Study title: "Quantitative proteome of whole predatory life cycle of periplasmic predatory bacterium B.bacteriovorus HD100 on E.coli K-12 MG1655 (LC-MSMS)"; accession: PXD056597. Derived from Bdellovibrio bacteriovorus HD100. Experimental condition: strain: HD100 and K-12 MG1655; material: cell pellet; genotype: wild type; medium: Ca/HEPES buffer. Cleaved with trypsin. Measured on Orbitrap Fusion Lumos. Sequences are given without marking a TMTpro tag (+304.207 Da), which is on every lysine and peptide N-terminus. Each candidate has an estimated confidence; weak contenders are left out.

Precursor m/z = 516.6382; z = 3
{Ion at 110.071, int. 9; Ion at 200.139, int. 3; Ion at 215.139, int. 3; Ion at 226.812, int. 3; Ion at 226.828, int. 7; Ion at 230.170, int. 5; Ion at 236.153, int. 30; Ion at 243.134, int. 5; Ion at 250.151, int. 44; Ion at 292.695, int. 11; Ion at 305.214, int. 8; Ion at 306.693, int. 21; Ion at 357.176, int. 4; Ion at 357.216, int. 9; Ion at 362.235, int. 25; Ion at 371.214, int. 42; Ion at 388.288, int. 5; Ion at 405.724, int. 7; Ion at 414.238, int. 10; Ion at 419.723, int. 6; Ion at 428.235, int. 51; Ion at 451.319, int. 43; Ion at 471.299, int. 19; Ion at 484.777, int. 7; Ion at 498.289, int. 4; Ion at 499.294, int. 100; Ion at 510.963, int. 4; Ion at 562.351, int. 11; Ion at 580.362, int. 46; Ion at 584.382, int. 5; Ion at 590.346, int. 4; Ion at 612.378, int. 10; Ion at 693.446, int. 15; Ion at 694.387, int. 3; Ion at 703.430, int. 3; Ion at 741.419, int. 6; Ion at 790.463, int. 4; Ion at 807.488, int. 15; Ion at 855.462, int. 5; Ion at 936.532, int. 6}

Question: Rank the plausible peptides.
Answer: GHLENLEK, 99%

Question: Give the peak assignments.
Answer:
* 110.071 = imm(H)
* 215.139 = internal-LE-CO
* 243.134 = internal-LE
* 250.151 = b2++
* 305.214 = cleaved tag
* 306.693 = b3++
* 357.176 = internal-LEN
* 362.235 = b1
* 371.214 = b4++
* 419.723 = b5-NH3++
* 428.235 = b5++
* 451.319 = y1
* 471.299 = a2
* 484.777 = b6++
* 499.294 = b2
* 510.963 = parent-NH3+++
* 562.351 = y2-H2O
* 580.362 = y2
* 584.382 = a3
* 612.378 = b3
* 693.446 = y3
* 741.419 = b4
* 790.463 = y4-NH3
* 807.488 = y4
* 855.462 = b5
* 936.532 = y5

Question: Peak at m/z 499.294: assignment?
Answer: The m/z 499.294 peak is b2, meaning the first 2 residues (GH), charge 1+.